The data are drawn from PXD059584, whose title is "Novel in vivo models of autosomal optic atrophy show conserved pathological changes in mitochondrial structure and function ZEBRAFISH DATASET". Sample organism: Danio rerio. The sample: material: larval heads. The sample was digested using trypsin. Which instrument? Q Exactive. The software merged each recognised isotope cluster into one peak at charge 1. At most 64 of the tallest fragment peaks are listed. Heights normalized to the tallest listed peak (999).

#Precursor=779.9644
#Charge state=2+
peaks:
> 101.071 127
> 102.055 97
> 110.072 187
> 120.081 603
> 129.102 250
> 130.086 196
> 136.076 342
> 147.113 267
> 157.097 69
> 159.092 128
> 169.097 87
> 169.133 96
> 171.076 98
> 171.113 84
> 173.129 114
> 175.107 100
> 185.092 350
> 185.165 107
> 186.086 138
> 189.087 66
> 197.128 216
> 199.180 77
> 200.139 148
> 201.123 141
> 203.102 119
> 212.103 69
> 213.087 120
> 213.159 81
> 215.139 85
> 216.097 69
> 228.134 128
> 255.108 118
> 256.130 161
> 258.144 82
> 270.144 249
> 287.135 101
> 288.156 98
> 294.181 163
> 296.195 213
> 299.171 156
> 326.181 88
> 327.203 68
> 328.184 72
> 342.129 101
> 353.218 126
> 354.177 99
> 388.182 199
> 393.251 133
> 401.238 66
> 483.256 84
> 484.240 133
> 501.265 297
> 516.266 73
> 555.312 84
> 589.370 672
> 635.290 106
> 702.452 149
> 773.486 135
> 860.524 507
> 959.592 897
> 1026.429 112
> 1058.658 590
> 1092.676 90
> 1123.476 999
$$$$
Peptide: TTANLVVSALPVVFK
Est. probability: 99%
Other possibilities: n/a
Mods: none
Calculated mass: 1557.9130 Da
Error: +0.8 ppm
Matched intensity: 63%
Cleavages seen: 11 of 14
Protein: Obscurin isoform X1 (obscnb, A0AC58ISB4)
Peak annotations:
147.113  y1 +K
294.181  y2 +F
393.251  y3 +V
589.370  y5 +PV
702.452  y6 +L
773.486  y7 +A
860.524  y8 +S
959.592  y9 +V
1058.658  y10 +V
203.102  b2 +TT
388.182  b4 +AN
501.265  b5 +L
129.102  y1-H2O
130.086  y1-NH3
185.092  b2-H2O
256.130  b3-H2O
483.256  b5-H2O
484.240  b5-NH3
175.107  a2
169.133  int PV-CO
185.165  int LV-CO
186.086  int AN
197.128  int PV
200.139  int NL-CO
213.159  int LV
228.134  int NL
258.144  int VSA
287.135  int TAN
296.195  int PVV
299.171  int ANL
327.203  int NLV
120.081  Imm-F